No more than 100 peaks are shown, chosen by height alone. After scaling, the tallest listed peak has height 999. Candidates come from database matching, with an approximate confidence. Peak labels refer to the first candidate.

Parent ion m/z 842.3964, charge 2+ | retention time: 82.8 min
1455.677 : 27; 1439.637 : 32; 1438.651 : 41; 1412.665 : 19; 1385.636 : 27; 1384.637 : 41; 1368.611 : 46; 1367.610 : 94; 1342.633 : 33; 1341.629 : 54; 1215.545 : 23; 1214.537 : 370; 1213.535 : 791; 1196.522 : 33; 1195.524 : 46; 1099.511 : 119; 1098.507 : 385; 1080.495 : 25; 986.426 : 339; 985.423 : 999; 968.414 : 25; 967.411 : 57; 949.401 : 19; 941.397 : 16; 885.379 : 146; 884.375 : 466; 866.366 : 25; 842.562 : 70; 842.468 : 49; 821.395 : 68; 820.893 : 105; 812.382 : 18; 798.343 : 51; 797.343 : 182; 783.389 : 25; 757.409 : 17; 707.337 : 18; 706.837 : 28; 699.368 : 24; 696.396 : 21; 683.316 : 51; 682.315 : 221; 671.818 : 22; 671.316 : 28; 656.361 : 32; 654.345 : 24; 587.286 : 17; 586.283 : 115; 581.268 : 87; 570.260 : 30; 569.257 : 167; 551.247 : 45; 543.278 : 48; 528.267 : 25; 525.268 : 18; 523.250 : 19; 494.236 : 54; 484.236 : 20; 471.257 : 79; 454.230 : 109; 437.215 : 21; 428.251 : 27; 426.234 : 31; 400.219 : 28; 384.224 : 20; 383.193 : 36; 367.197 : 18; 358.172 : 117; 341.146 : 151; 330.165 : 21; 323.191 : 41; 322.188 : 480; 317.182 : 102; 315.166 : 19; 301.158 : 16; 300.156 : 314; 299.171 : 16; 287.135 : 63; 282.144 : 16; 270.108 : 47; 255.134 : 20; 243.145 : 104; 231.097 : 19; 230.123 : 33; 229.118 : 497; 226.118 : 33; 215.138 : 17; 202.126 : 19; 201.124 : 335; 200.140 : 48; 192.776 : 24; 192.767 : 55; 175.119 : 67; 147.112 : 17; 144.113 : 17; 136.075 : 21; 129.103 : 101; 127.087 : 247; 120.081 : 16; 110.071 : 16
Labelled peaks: y1 +R at 175.12, y2 +F at 322.19, y3 +D at 437.22, y4 +G at 494.24, y5 +S at 581.27, y6 +T at 682.32, y7 +D at 797.34, y8 +S at 884.38, y9 +T at 985.42, y10 +I at 1098.51, y11 +D at 1213.54, y12 +K[+43.0058] at 1384.64, y13 +A at 1455.68, b2 +DL at 229.12, b3 +A at 300.16, b4 +K[+43.0058] at 471.26, b5 +D at 586.28, b6 +I at 699.37, y8-H2O at 866.37, y9-H2O at 967.41, y10-H2O at 1080.50, y11-H2O at 1195.52, y12-NH3 at 1367.61, y13-NH3 at 1438.65, b3-H2O at 282.14, b4-NH3 at 454.23, b5-NH3 at 569.26, b7-NH3 at 783.39, a2 at 201.12, int IT at 215.14, int AK[+43.0058] at 243.15, int K[+43.0058]D at 287.14, int DIT at 330.17, int AK[+43.0058]D at 358.17, int K[+43.0058]DI at 400.22, imm. F at 120.08, a2 13C at 202.13, b2 13C at 230.12, b3 13C at 301.16, y2 13C at 323.19, b5-NH3 13C at 570.26, b5 13C at 587.29, y6 13C at 683.32, y7 13C at 798.34, y8 13C at 885.38, y9-H2O 13C at 968.41, y9 13C at 986.43, y10 13C at 1099.51, y11-H2O 13C at 1196.52, y11 13C at 1214.54, y11 13C2 at 1215.55, y12-NH3 13C at 1368.61, y12 13C at 1385.64
Proposed peptides: {"DLAK[+43.0058]DITSDTSGDFR": "99%"}
PTMs: carbamylation on K4; Elemental formula: C69H110N20O29; Monoisotopic mass: 1682.7748 Da; Backbone bonds with an ion: 13 of 14; Taxon: Homo sapiens; Precursor neutral mass: 1682.778 Da; Order not fixed by the main ion series: D1-L2

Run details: Sampled organism(s): Homo sapiens. Sample conditions: material: saliva; clinical group: healthy; fraction: 1. The proteins had been digested by trypsin. The method of fragmentation was HCD.